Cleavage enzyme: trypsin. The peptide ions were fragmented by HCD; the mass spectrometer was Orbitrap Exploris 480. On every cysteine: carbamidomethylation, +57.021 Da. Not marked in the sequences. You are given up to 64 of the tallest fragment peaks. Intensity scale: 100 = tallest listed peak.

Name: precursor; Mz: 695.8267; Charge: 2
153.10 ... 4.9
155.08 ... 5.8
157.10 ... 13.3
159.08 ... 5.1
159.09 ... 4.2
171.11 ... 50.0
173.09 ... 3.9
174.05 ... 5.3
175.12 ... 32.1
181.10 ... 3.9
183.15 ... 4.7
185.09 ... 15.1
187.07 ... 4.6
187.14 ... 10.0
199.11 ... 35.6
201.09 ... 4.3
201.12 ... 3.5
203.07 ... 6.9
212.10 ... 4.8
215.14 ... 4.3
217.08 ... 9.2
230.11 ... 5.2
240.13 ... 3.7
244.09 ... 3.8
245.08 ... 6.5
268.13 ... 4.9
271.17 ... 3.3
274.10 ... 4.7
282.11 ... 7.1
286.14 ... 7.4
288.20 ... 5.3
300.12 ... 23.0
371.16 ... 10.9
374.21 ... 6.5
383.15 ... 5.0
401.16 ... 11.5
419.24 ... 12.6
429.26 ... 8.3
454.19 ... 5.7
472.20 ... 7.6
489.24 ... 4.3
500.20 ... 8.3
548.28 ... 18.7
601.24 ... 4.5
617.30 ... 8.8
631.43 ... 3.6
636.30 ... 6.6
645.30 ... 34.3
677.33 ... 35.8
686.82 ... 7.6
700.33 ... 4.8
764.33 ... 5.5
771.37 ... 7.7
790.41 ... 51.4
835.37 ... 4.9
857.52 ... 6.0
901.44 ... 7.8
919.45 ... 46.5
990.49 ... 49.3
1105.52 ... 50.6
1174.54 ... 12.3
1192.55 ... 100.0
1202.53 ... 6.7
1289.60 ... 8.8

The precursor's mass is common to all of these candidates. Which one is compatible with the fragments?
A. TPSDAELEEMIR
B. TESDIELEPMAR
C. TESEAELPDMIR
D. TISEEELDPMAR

Candidate A: TPSDAELEEMIR. Totals of matched b and y ions: 17 for A, 3 for B, 5 for C and 4 for D.

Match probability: 99%
Interpreted peaks: 157.10 internal-PS-CO; 159.08 internal-DA-CO; 171.11 a2; 173.09 internal-AE-CO; 175.12 y1; 181.10 b2-H2O; 185.09 internal-PS; 187.07 internal-DA; 199.11 b2; 201.09 internal-AE; 203.07 internal-SD; 268.13 b3-H2O; 271.17 y2-NH3; 274.10 internal-SDA; 282.11 internal-PSD-H2O; 286.14 b3; 288.20 y2; 300.12 internal-PSD; 371.16 internal-PSDA; 383.15 b4-H2O; 401.16 b4; 419.24 y3; 454.19 b5-H2O; 472.20 b5; 500.20 internal-PSDAE; 548.28 y4; 601.24 b6; 636.30 y11-H2O++; 645.30 y11++; 677.33 y5; 686.82 parent-H2O++; 790.41 y6; 901.44 y7-H2O; 919.45 y7; 990.49 y8; 1105.52 y9; 1174.54 y10-H2O; 1192.55 y10; 1289.60 y11